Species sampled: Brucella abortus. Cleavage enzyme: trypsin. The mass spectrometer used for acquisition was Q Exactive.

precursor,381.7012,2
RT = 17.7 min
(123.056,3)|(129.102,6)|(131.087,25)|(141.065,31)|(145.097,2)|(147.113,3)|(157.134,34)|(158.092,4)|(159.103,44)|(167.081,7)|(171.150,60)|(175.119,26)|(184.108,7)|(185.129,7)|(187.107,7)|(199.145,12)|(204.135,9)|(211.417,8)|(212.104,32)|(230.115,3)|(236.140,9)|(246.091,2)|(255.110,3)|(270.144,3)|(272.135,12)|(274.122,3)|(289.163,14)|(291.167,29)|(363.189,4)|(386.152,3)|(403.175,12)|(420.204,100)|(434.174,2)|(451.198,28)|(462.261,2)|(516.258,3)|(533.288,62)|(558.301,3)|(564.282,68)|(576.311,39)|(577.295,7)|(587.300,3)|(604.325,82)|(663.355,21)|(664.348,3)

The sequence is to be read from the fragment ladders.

The precursor's neutral mass is 761.388 Da, given m/z 381.7012 and charge 2+.

y ions: C-terminus first, starting mass water plus a proton (19.018):
y1 175.119: +156.101 = R
y2 289.163: +114.044 = N
y3 420.204: +131.041 = M
y4 533.288: +113.084 = L/I
y5 604.325: +71.037 = A
From the end of the y ladder to the whole peptide (MH+): 158.07 = possibly A + S, or G + T

From these steps alone: {158.07}ALMNR. Any L could be I.

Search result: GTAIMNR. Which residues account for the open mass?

158.07: GT, 158.069 by calculation
The whole peptide comes to 761.385 Da, against 761.388 measured.

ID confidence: 0.99
Assigned peaks: 175.119 [y(1)], 289.163 [y(2)], 420.204 [y(3)], 533.288 [y(4)], 604.325 [y(5)], 230.115 [b(3)], 158.092 [y(1)-NH3], 272.135 [y(2)-NH3], 403.175 [y(3)-NH3], 516.258 [y(4)-NH3], 587.300 [y(5)-NH3], 141.065 [b(2)-H2O], 212.104 [b(3)-H2O], 157.134 [int. AI-CO], 185.129 [int. AI], 246.091 [int. MN]
Another precursor seems to contribute: VVLC(+57.02)SGK (2+, m/z 381.71): 147.113 [y(1)], 199.145 [b(2)], 204.135 [y(2)], 291.167 [y(3)], 451.198 [y(4)], 564.282 [y(5)], 663.355 [y(6)]